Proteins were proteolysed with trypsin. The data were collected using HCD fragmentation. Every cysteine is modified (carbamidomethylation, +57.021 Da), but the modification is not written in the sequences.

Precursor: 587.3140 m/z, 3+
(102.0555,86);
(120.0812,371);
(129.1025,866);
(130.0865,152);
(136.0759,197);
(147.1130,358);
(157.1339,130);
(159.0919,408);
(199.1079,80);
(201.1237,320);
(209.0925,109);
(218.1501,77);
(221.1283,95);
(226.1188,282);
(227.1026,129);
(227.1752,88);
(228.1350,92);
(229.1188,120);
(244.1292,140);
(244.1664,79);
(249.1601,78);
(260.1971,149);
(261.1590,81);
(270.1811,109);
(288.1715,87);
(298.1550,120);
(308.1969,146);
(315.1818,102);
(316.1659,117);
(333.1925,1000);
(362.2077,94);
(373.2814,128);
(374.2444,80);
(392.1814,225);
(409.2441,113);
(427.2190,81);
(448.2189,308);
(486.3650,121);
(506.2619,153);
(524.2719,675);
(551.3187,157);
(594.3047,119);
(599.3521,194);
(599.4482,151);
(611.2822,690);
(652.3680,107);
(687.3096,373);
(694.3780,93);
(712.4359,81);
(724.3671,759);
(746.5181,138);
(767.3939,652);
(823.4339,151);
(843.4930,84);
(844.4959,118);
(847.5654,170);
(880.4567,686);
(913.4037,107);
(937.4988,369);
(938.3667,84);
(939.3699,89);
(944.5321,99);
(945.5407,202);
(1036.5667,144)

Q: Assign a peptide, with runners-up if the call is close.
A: {"DKPPLTDLGVLYDWK": 0.99}

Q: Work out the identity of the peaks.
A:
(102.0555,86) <none>;
(120.0812,371) <none>;
(129.1025,866) <y1-H2O>;
(130.0865,152) <y1-NH3>;
(136.0759,197) <Y immonium>;
(147.1130,358) <y1>;
(157.1339,130) <none>;
(159.0919,408) <W immonium>;
(199.1079,80) <none>;
(201.1237,320) <internal DL-CO>;
(209.0925,109) <none>;
(218.1501,77) <none>;
(221.1283,95) <none>;
(226.1188,282) <b2-H2O>;
(227.1026,129) <b2-NH3>;
(227.1752,88) <none>;
(228.1350,92) <none>;
(229.1188,120) <internal DL>;
(244.1292,140) <b2>;
(244.1664,79) <none>;
(249.1601,78) <none>;
(260.1971,149) <none>;
(261.1590,81) <none>;
(270.1811,109) <internal LGV>;
(288.1715,87) <none>;
(298.1550,120) <none>;
(308.1969,146) <internal PPL>;
(315.1818,102) <y2-H2O>;
(316.1659,117) <y2-NH3>;
(333.1925,1000) <y2>;
(362.2077,94) <none>;
(373.2814,128) <none>;
(374.2444,80) <none>;
(392.1814,225) <internal LYD>;
(409.2441,113) <internal PPLT>;
(427.2190,81) <internal PLTD>;
(448.2189,308) <y3>;
(486.3650,121) <none>;
(506.2619,153) <none>;
(524.2719,675) <internal PPLTD>;
(551.3187,157) <b5>;
(594.3047,119) <none>;
(599.3521,194) <none>;
(599.4482,151) <none>;
(611.2822,690) <y4>;
(652.3680,107) <b6>;
(687.3096,373) <none>;
(694.3780,93) <none>;
(712.4359,81) <none>;
(724.3671,759) <y5>;
(746.5181,138) <none>;
(767.3939,652) <b7>;
(823.4339,151) <y6>;
(843.4930,84) <none>;
(844.4959,118) <none>;
(847.5654,170) <none>;
(880.4567,686) <y7>;
(913.4037,107) <none>;
(937.4988,369) <b9>;
(938.3667,84) <none>;
(939.3699,89) <none>;
(944.5321,99) <none>;
(945.5407,202) <none>;
(1036.5667,144) <b10>

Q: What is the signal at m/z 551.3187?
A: m/z 551.3187 = b5; the first 5 residues (DKPPL), charge 1+.